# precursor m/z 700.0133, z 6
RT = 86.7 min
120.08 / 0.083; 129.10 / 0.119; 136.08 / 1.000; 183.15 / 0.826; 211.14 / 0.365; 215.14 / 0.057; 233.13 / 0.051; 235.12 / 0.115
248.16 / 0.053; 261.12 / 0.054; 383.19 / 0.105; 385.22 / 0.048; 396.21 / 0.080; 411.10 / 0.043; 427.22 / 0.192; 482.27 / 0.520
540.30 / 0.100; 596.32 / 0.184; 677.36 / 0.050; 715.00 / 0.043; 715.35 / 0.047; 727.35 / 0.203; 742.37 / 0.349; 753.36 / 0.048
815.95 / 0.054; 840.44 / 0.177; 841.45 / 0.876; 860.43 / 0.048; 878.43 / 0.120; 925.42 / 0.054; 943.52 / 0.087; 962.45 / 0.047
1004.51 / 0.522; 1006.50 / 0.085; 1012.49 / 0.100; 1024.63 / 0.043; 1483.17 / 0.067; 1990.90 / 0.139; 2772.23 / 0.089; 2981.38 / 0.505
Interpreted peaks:
mz,ion
248.16,y2 +TK
385.22,y3 +H
482.27,y4 +P
596.32,y5 +N
727.35,y6 +M
840.44,y7 +L
1012.49,y9 +GD
1990.90,y18
2981.38,y27
742.37,b7
841.45,b8 +V
1004.51,b9 +Y
129.10,y1-H2O
233.13,y4-NH3(2+)
183.15,internal PL-CO
211.14,internal PL
215.14,internal LT
235.12,internal PH
261.12,internal PY
383.19,internal PN[Deamidated]GI
427.22,internal PLTD
540.30,internal PLTDI
677.36,internal PLTDIH
136.08,immonium Y
Ranked matches: {"VPYPN[Deamidated]GIVYPLPLTDIHNSLAADNDKNSYGDLMNPHTK": "fair"}
Neutral mass: 4194.036 Da

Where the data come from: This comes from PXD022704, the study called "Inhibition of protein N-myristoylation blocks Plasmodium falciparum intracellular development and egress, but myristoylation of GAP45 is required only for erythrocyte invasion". Species: Plasmodium falciparum 3D7. Saponin-lysed parasites; YnMyr-labelled proteins clicked to AzTB biotin, neutravidin-enriched, reduced, alkylated, on-bead trypsin digested, StageTip desalted; nanoLC C18 50 cm, Q Exactive DDA HCD, label-free quantification. The sample: strain: 3D7; material: schizont-stage parasites (saponin-lysed infected erythrocytes); treatment: vehicle (DMSO); time: 11 hours labelling, 34 to 45 hours post-invasion; medium: RPMI 1640 with Albumax II; extract: YnMyr-labelled proteins, neutravidin enriched. The peptides result from digestion with trypsin. The instrument used was Q Exactive.